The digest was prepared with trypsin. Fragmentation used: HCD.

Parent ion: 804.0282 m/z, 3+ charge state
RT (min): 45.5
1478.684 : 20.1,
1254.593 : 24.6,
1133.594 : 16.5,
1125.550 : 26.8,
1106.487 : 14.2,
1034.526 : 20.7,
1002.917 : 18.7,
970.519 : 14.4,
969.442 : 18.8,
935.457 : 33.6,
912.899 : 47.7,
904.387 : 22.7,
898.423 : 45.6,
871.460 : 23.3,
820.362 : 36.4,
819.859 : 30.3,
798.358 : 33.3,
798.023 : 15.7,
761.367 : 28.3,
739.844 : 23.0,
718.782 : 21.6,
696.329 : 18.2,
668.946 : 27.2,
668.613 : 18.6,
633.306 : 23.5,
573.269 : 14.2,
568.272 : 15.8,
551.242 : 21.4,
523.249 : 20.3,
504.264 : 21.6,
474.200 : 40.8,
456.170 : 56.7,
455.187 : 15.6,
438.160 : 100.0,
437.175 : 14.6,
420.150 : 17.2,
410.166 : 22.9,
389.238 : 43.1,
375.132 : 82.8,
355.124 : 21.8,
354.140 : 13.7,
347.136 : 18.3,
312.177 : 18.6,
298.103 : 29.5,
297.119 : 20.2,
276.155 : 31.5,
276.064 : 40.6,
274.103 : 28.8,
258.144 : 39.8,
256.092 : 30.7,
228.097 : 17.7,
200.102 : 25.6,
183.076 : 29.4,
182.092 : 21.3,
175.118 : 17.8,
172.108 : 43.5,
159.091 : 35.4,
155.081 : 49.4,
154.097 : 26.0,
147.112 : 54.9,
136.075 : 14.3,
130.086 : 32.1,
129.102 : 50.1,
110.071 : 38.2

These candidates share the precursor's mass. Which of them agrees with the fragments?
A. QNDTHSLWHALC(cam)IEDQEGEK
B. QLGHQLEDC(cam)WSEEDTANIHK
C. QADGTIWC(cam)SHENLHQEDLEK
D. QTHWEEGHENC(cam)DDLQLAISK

C fits best.

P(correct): 0.99
Fragment annotation:
110.071  H immonium
129.102  y1-H2O
130.086  y1-NH3
147.112  y1
159.091  W immonium
172.108  a2
182.092  b2-H2O
183.076  b2-NH3
200.102  b2
256.092  DGT-H2O internal
258.144  y2-H2O
274.103  DGT internal
276.155  y2
297.119  b3-H2O
298.103  b3-NH3
354.140  b4-H2O
355.124  b4-NH3
389.238  y3
455.187  b5-H2O
456.170  b5-NH3
504.264  y4
568.272  b6-H2O
633.306  y5
696.329  y11(2+)
739.844  y12(2+)
761.367  y6
798.023  parent-H2O(3+)
798.358  parent-NH3(3+)
819.859  y13(2+)
820.362  y13(2+) M+1
898.423  y7
904.387  y14-NH3(2+)
912.899  y14(2+)
969.442  y15(2+)
1125.550  y9
1254.593  y10
1478.684  y12